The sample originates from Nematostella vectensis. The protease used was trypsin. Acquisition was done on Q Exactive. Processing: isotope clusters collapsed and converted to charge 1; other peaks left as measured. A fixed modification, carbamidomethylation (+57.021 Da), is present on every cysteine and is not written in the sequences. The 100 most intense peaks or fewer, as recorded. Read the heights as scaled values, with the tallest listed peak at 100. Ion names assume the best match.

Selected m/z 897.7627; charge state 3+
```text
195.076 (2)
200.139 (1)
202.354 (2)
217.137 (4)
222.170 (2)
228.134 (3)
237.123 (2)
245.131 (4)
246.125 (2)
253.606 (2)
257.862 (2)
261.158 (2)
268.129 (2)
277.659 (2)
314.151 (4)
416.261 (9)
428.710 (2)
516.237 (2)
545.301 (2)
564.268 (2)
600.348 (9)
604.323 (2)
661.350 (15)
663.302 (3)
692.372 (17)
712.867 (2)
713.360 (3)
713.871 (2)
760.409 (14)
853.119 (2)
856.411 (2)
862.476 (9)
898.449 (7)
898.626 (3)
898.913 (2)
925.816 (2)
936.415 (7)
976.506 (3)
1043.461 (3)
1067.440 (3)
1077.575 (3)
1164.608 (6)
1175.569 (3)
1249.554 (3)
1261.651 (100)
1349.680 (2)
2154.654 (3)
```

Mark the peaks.
217.137 is int. IM-CO, 245.131 is int. IM, 261.158 is int. IF, 416.261 is y4, 545.301 is y5, 663.302 is b6, 692.372 is y6, 712.867 is y13++, 862.476 is y8, 936.415 is b8, 976.506 is y9, 1067.440 is b9, 1077.575 is y10, 1164.608 is y11, 1249.554 is b11-H2O, 1261.651 is y12

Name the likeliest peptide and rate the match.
{"FSDELACIMVTYPSTNGIFEAGIR": "99%"}

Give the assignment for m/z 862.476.
The peak at m/z 862.476 is y8: the last 8 residues (GIFEAGIR), charge 1+.

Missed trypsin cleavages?
No missed sites.